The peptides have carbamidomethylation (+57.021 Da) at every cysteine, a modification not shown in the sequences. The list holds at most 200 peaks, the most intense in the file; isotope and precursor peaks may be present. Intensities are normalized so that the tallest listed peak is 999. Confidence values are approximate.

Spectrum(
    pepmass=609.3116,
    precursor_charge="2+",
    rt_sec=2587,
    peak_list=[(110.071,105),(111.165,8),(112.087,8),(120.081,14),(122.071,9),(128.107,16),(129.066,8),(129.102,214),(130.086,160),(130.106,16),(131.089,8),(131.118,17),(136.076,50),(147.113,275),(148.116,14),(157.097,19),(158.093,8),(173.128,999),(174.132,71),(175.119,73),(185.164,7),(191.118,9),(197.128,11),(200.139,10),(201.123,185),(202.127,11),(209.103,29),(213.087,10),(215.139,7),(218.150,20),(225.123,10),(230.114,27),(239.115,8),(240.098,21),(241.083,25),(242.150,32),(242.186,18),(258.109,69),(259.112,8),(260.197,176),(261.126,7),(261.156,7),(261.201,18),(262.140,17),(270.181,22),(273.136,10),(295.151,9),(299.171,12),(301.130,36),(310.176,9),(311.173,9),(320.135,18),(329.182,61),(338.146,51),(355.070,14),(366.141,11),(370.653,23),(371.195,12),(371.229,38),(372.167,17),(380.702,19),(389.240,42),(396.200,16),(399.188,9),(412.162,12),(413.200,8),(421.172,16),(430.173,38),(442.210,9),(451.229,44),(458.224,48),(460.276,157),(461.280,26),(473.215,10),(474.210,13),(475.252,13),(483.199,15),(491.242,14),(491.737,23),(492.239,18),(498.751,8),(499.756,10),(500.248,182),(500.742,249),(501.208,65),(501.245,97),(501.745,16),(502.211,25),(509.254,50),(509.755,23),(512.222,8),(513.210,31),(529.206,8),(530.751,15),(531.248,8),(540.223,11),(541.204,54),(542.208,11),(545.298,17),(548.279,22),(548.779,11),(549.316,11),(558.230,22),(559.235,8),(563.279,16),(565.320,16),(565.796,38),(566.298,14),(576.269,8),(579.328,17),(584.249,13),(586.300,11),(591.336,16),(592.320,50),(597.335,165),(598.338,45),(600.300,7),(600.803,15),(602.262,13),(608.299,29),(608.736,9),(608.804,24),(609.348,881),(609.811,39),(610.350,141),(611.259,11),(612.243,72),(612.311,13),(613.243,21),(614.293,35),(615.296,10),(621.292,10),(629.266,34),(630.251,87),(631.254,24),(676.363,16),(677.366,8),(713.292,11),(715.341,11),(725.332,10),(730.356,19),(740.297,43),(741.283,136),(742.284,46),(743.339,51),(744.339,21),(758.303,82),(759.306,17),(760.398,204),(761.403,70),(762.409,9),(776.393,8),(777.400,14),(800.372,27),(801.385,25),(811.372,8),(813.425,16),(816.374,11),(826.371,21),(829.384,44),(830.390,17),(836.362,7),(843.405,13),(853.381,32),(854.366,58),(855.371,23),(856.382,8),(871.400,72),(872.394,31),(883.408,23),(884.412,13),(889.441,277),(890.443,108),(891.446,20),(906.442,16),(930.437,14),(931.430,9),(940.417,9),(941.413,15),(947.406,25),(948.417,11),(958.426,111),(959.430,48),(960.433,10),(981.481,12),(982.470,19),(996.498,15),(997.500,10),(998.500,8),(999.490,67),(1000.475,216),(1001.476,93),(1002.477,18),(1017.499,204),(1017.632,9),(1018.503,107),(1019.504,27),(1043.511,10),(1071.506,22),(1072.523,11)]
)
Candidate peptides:
* SLQEYHAEIK (prob. 0.99)
Chemical formula: C54H84N14O18 | Error: -0.1 ppm | Matched intensity: 64% | Cleavages seen: 9 of 9 | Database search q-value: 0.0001 | Protein: Carbamoyl-phosphate synthase large subunit (carB, A0A857DFD0) | Location: 1064-1073 | Protein's organism: Dehalobacter restrictus | Measured neutral mass: 1216.609 Da | Residues the ladder does not order: none
Ion assignments:
- Imm-H, 110.071
- y1-H2O, 129.102
- y1-NH3, 130.086
- y1-H2O iso1, 130.106
- y1-NH3 iso1, 131.089
- Imm-Y, 136.076
- y1, 147.113
- y1 iso1, 148.116
- a2, 173.128
- a2 iso1, 174.132
- b2, 201.123
- b2 iso1, 202.127
- int(HA), 209.103
- int(QE-CO), 230.114
- int(QE-H2O), 240.098
- int(LQ), 242.150
- y2-H2O, 242.186
- int(QE), 258.109
- int(QE) iso1, 259.112
- y2, 260.197
- y2 iso1, 261.201
- int(YH-CO), 273.136
- y5++, 299.171
- int(YH), 301.130
- b3-H2O, 311.173
- int(HAE-H2O), 320.135
- b3, 329.182
- int(HAE), 338.146
- int(LQE), 371.195
- y3-H2O, 371.229
- int(YHA), 372.167
- y6++, 380.702
- y3, 389.240
- int(EYH-H2O), 412.162
- int(QEY), 421.172
- int(EYH), 430.173
- int(HAEI), 451.229
- b4, 458.224
- y4, 460.276
- y4 iso1, 461.280
- y8-H2O++, 500.248
- y8-NH3++, 500.742
- int(EYHA), 501.208
- y8-NH3++ iso1, 501.245
- y8-NH3++ iso2, 501.745
- int(EYHA) iso1, 502.211
- y8++, 509.254
- y8++ iso1, 509.755
- int(QEYH), 558.230
- int(QEYH) iso1, 559.235
- y9++, 565.796
- y9++ iso1, 566.298
- y5-H2O, 579.328
- y5, 597.335
- y5 iso1, 598.338
- p-NH3++, 600.803
- b5, 621.292
- y6, 760.398
- y6 iso1, 761.403
- y6 iso2, 762.409
- a7, 801.385
- b7-H2O, 811.372
- b7, 829.384
- b7 iso1, 830.390
- y7, 889.441
- y7 iso1, 890.443
- y7 iso2, 891.446
- a8, 930.437
- b8-H2O, 940.417
- b8, 958.426
- b8 iso1, 959.430
- b8 iso2, 960.433
- y8-H2O, 999.490
- y8-NH3, 1000.475
- y8-NH3 iso1, 1001.476
- y8-NH3 iso2, 1002.477
- y8, 1017.499
- y8 iso1, 1018.503
- y8 iso2, 1019.504
- a9, 1043.511
- b9, 1071.506
Probably mixed in: GVIM[+15.9949]GMHNVDK (2+), giving b2 157.097, y2 262.140, b3 270.181, y4 475.252, y5 612.311, y7 800.372, b8 856.382, y8 947.406

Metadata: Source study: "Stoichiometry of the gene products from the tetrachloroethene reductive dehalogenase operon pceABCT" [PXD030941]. The sample is from Dehalobacter restrictus. Enzyme: trypsin. Which instrument and fragmentation? Orbitrap Exploris 480 and HCD.